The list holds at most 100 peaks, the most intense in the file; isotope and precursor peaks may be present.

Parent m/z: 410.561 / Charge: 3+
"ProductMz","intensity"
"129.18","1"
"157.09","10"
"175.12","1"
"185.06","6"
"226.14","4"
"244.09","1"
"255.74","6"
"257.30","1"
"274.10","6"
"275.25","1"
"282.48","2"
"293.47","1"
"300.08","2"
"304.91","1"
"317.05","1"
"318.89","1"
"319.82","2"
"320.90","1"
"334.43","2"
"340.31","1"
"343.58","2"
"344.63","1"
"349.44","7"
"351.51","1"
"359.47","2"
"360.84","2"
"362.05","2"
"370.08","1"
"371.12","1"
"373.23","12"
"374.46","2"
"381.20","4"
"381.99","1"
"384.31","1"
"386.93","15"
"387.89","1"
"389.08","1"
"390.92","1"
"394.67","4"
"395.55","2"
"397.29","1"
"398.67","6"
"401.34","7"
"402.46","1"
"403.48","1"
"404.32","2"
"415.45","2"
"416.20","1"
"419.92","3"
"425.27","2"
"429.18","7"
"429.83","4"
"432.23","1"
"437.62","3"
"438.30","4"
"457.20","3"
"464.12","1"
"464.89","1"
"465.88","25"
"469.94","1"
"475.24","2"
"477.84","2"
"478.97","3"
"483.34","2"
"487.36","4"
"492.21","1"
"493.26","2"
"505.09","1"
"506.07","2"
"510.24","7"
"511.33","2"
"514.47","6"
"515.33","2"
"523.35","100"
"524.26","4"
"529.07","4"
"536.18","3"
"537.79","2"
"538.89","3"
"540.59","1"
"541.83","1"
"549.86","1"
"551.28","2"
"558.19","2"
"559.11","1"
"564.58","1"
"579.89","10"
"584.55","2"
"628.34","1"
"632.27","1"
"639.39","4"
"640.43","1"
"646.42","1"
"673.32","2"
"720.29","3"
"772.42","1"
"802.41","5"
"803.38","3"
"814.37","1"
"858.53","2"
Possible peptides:
1. ALDKYEHVVR: 99%
Mods: none
Molecular formula: C55H88N16O16
Monoisotopic mass: 1228.6564 Da
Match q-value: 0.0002
Residues whose order the peaks leave open: V9-R10
Assignments:
  274.10 y2
  373.23 y3
  510.24 y4
  639.39 y5
  802.41 y6
  465.88 y7^2
  523.35 y8^2
  579.89 y9^2
  386.93 y9^3
  185.06 b2
  720.29 b6
  429.18 b7^2
  157.09 a2 or y1-H2O
  511.33 y4+i
  640.43 y5+i
  803.38 y6+i

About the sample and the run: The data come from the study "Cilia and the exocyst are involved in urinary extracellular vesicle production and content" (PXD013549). Sample species: Canis lupus familiaris. Recorded for this sample: strain: MDCK; material: extracellular vesicles from conditioned medium; medium: MEM with 5% exosome-depleted FBS; extract: ultracentrifugation pellet, tryptic digest. The proteins had been digested by trypsin. Which instrument? LTQ Orbitrap Elite. MS2 resolution: low (0.5 m/z tolerance).